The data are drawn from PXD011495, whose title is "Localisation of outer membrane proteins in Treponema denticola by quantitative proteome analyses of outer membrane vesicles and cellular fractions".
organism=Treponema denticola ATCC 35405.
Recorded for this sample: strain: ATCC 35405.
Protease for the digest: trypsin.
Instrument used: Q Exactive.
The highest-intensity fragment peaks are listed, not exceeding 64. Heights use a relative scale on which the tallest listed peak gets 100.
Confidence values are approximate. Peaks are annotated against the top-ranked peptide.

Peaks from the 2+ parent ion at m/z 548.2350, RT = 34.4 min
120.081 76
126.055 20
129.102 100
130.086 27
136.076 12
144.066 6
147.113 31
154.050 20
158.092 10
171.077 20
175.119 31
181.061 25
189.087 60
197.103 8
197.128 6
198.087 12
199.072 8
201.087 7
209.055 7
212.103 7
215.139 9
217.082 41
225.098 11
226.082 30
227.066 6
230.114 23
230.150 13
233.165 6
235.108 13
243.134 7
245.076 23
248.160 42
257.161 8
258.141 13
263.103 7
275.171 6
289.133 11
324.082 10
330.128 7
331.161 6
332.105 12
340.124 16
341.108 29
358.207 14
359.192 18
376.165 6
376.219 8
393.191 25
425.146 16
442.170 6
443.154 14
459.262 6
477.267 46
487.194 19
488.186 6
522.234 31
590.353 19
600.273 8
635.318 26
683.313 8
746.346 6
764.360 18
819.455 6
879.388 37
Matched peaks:
  175.12 y1 +R
  393.19 y3 +SM
  522.23 y4 +E
  635.32 y5 +I
  764.36 y6 +E
  879.39 y7 +D
  217.08 b2 +SE
  332.11 b3 +D
  158.09 y1-17
  289.13 y2-17
  376.17 y3-17
  746.35 y6-18
  199.07 b2-18
  189.09 a2
Peptide: SEDEIESMR [high]
Mass error: +0.4 ppm
Share of listed intensity explained: 27%
Backbone bonds with an ion: 6 of 8
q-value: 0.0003
From protein: DNA-directed RNA polymerase subunit alpha (rpoA, Q73PK8)
Residues: 298-306
Protein's organism: Treponema denticola